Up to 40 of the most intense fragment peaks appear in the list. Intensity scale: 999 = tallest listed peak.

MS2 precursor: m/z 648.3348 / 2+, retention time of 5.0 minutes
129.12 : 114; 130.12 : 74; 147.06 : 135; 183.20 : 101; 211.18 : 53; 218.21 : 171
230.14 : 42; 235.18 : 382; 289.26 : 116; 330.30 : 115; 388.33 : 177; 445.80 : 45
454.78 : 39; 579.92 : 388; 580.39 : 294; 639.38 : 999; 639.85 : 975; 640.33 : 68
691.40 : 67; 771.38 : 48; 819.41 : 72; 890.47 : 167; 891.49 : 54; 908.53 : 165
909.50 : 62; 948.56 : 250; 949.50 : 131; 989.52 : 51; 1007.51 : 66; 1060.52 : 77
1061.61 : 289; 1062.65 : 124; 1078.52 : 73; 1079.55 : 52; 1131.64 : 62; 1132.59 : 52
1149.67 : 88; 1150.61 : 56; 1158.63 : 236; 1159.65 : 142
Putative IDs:
#1 HPIEQTSDVAAK	very strong, 99%
Modifications: none
Elemental formula: C55H90N16O20
Explained intensity: 73%
From protein: Myo-inositol-1-phosphate synthase (Nmar_0649, A9A3B6)
Position in protein: 343-354
Measured neutral mass: 1294.655 Da
Stretches of unproven order: T6-D8
Fragment ions: 639.38 is precursor-18^2+; 579.92 is y11^2+; 235.18 is b2; 1061.61 is y10; 948.56 is y9; 1158.63 is y11; 388.33 is y4; 218.21 is y2; 890.47 is b8-18; 908.53 is b8; 1159.65 is y11 13C; 147.06 is y1; 949.50 is y9 13C; 1062.65 is y10 13C; 289.26 is y3; 330.30 is b3-18; 129.12 is y1-18; 1149.67 is b11; 1060.52 is b10-18; 1078.52 is b10; 819.41 is y8; 691.40 is y7; 1007.51 is b9; 1131.64 is b11-18; 909.50 is b8 13C; 1150.61 is b11 13C; 1079.55 is b10 13C; 989.52 is b9-18; 454.78 is b8^2+

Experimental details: The sample was sourced from Nitrosopumilus maritimus SCM1. Recorded for this sample: strain: SCM1; material: whole cells; medium: trace metal clean medium with 1 mM ammonia. Protease used: trypsin. Instrument = Orbitrap Fusion. Low-resolution MS/MS; allow 0.5 m/z on fragment masses.